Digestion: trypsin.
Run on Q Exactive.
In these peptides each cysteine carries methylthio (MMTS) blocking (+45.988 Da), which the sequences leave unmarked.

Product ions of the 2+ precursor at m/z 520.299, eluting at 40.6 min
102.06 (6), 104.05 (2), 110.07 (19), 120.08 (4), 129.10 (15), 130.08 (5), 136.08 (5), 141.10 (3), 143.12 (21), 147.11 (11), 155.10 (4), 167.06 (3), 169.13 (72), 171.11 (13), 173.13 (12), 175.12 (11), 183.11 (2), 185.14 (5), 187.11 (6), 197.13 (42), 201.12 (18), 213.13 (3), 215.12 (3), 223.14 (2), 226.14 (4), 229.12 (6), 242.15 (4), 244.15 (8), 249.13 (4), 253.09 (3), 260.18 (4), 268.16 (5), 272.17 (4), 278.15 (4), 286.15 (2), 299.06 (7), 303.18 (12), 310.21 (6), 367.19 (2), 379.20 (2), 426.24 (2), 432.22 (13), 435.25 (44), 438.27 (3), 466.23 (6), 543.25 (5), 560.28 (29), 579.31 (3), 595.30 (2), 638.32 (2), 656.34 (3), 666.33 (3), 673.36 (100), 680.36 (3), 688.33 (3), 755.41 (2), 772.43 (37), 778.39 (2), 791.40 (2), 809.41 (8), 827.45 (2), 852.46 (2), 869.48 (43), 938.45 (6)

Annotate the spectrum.
y1 +R (175.12), y3 +GA (303.18), y4 +E (432.22), y5 +Q (560.28), y6 +L (673.36), y7 +V (772.43), y8 +P (869.48), y8²⁺ (435.25), b2 +VA (171.11), b3 +P (268.16), y3-NH3 (286.15), y5-NH3 (543.25), y6-NH3 (656.34), y7-NH3 (755.41), y8-NH3 (852.46), y8-H2O²⁺ (426.24), a2 (143.12), int. PV-CO (169.13), int. PV (197.13), int. LQ (242.15), int. PVL (310.21), int. PVLQ (438.27), Imm-E (102.06)

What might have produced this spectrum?
VAPVLQEGAR
Estimated confidence: very high

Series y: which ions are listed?
y1, y3, y4, y5, y6, y7 and y8.

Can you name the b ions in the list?
b2 and b3.

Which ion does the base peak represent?
That's y6 at m/z 673.36, in other words the last 6 residues (LQEGAR), charge 1+.